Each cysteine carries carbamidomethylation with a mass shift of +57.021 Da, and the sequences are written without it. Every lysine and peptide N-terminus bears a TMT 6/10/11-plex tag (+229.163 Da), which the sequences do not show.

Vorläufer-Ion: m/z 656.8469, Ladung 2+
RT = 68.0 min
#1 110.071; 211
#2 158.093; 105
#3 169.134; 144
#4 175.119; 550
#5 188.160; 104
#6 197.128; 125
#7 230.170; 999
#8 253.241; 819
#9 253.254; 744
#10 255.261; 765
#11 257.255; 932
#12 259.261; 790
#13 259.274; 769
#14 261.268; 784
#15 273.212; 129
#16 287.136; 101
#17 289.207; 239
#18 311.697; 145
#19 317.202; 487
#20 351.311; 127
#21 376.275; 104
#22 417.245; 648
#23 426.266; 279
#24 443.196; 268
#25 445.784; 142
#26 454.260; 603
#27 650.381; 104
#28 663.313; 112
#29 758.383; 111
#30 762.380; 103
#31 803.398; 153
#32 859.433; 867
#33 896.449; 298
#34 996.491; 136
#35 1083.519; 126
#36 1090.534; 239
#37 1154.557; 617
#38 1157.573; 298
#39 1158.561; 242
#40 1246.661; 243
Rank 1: SHPVMDLER [99%]
Modifications: only the fixed ones
Molecular formula: C53[13C]4H94N15[15N]O17S
Monoisotopic mass: 1311.6808 Da
Precursor error: -1.2 ppm
Share of listed intensity explained: 41%
Bond coverage: 6 of 8
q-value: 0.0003
Protein: Uncharacterized protein (MGAL_10B019598, A0A8B6FN32)
Location: 345-353
Taxon: Mytilus galloprovincialis
Measured neutral mass: 1311.679 Da
Residues whose order the peaks leave open: M5-D6, L7-E8
Peak identities: 110.07 imm H, 158.09 y1-NH3, 175.12 y1, 230.17 intact tag, 287.14 y2-NH3, 289.21 a1, 317.20 b1, 417.25 y3, 426.27 a2, 443.20 PVMD internal, 454.26 b2, 650.38 b4, 663.31 y5, 762.38 y6, 859.43 y7, 896.45 b6, 996.49 y8

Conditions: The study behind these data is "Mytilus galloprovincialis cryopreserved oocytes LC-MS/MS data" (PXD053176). The biological material was derived from Mytilus galloprovincialis. Recorded for this sample: material: oocytes; multiplexed conditions: seawater control, DMSO 1.5 M, ethylene glycol 1.5 M, each cryoprotectant with flash freezing or monitored slow freezing; fraction: 3. Digest: trypsin. Instrument for these spectra: LTQ Orbitrap Elite.